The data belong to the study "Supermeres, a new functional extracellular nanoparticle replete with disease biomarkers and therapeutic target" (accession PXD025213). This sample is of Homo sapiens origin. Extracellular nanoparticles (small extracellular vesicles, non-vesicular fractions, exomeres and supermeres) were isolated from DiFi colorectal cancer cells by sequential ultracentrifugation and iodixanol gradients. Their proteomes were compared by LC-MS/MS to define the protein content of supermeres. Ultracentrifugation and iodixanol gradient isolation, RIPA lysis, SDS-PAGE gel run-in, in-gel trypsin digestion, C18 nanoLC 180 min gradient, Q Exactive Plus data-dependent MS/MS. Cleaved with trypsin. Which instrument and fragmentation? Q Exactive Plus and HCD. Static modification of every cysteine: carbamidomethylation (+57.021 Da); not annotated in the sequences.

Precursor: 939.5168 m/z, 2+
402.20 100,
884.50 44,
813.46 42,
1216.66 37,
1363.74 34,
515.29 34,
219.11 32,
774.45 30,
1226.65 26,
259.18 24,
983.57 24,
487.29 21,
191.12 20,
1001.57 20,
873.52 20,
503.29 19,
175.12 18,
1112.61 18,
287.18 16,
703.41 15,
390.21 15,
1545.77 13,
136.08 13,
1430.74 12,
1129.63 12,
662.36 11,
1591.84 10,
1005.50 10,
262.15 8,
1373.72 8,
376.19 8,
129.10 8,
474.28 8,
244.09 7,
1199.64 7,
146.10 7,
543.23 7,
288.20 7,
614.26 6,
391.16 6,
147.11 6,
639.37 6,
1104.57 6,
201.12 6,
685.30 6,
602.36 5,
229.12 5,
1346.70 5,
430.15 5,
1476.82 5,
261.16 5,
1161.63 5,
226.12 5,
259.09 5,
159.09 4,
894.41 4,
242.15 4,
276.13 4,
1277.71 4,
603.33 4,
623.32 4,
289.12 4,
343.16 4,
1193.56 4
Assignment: (+26.02)-LFDIFSQQVATVIQSR - 85%; else something else - 15%
Mods: an acetaldehyde adduct on the N-terminus; Monoisotopic mass: 1877.0047 Da; Mass error: +7.6 ppm; Explained intensity: 62%; Protein's organism: Homo sapiens; Precursor neutral mass: 1877.019 Da; Stretches of unproven order: L1-F2
Fragment annotation:
402.20 100 <b3>,
884.50 44 <unassigned>,
813.46 42 <unassigned>,
1216.66 37 <y11>,
1363.74 34 <y12>,
515.29 34 <b4>,
219.11 32 <unassigned>,
774.45 30 <y7>,
1226.65 26 <unassigned>,
259.18 24 <a2>,
983.57 24 <y9-H2O>,
487.29 21 <a4>,
191.12 20 <unassigned>,
1001.57 20 <y9>,
873.52 20 <y8>,
503.29 19 <y4>,
175.12 18 <y1>,
1112.61 18 <y10-NH3>,
287.18 16 <b2>,
703.41 15 <y6>,
390.21 15 <y3>,
1545.77 13 <unassigned>,
136.08 13 <unassigned>,
1430.74 12 <unassigned>,
1129.63 12 <y10>,
662.36 11 <b5>,
1591.84 10 <y14>,
1005.50 10 <b8>,
262.15 8 <y2>,
1373.72 8 <unassigned>,
376.19 8 <FDI internal>,
129.10 8 <unassigned>,
474.28 8 <unassigned>,
244.09 7 <unassigned>,
1199.64 7 <y11-NH3>,
146.10 7 <unassigned>,
543.23 7 <unassigned>,
288.20 7 <unassigned>,
614.26 6 <unassigned>,
391.16 6 <unassigned>,
147.11 6 <unassigned>,
639.37 6 <unassigned>,
1104.57 6 <b9>,
201.12 6 <TV internal>,
685.30 6 <unassigned>,
602.36 5 <y5>,
229.12 5 <DI internal>,
1346.70 5 <y12-NH3>,
430.15 5 <unassigned>,
1476.82 5 <y13>,
261.16 5 <IF internal>,
1161.63 5 <unassigned>,
226.12 5 <unassigned>,
259.09 5 <unassigned>,
159.09 4 <unassigned>,
894.41 4 <unassigned>,
242.15 4 <IQ internal>,
276.13 4 <unassigned>,
1277.71 4 <unassigned>,
603.33 4 <unassigned>,
623.32 4 <unassigned>,
289.12 4 <unassigned>,
343.16 4 <unassigned>,
1193.56 4 <unassigned>